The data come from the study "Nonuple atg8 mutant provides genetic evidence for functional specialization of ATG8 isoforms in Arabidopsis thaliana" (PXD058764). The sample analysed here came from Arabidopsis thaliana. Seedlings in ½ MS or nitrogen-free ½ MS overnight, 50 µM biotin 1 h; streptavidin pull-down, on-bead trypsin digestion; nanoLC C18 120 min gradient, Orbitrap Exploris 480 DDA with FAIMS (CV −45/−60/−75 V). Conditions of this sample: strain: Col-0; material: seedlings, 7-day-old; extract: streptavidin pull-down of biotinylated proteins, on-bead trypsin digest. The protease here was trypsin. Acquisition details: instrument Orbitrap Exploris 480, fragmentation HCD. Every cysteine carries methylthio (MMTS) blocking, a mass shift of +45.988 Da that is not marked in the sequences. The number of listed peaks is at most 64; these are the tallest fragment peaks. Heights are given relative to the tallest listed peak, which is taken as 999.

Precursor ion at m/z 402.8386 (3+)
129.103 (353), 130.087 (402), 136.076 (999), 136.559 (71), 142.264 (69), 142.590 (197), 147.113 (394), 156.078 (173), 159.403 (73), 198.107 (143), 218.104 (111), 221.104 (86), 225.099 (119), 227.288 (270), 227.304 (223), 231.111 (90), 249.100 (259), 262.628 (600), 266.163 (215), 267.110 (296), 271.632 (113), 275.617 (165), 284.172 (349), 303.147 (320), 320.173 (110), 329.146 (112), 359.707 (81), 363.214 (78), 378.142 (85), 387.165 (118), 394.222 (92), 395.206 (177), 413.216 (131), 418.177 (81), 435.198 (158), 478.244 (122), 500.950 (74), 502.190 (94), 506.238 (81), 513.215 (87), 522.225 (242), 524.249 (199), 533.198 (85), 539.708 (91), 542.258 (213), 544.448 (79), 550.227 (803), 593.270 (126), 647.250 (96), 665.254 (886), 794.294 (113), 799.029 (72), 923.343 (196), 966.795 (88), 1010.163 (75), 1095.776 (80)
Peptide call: YRDDDEEHK (prob. 0.99)
Elemental formula: C49H71N15O21 | Calculated monoisotopic mass: 1205.4949 Da | Precursor error: -0.8 ppm | Bond coverage: 8 of 8 | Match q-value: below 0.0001 | Residues whose order the peaks leave open: none
Peaks accounted for:
immonium Y: 136.076
b5: 665.254
b4: 550.227
y4-18^2: 262.628
y1-17: 130.087
y1: 147.113
y1-18: 129.103
y2: 284.172
b2-17: 303.147
int EH: 267.110
int EH-18: 249.100
y8^2: 522.225
y2-18: 266.163
y4: 542.258
y4-18: 524.249
y2^2: 142.590
b7: 923.343
y3-18: 395.206
b4^2: 275.617
b3: 435.198
y3-18^2: 198.107
y3: 413.216
int RDD: 387.165
b6: 794.294
y4^2: 271.632
y5^2: 329.146
b3^2: 218.104
b2: 320.173
b5-18: 647.250
int RDDD: 502.190
y8-18^2: 513.215
b4-17: 533.198
b3-17: 418.177